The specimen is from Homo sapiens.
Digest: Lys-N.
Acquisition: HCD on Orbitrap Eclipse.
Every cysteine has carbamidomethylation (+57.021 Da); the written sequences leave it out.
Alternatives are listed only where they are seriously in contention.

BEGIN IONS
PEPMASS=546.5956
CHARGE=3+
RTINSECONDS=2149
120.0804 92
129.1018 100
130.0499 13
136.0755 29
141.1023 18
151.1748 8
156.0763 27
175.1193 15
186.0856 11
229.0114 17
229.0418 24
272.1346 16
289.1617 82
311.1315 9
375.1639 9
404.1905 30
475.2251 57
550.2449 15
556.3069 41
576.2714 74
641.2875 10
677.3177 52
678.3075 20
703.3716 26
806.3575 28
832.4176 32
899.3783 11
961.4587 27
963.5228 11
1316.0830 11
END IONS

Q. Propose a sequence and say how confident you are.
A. KLGQEFEETTADNR, almost certain, 99%

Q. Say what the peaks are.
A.
* 175.1193 = y1
* 289.1617 = y2
* 404.1905 = y3
* 475.2251 = y4
* 576.2714 = y5
* 677.3177 = y6
* 806.3575 = y7
* 556.3069 = b5
* 703.3716 = b6
* 832.4176 = b7
* 961.4587 = b8
* 272.1346 = y2-NH3
* 141.1023 = b3-H2O(2+)
* 186.0856 = internal GQ
* 120.0804 = immonium F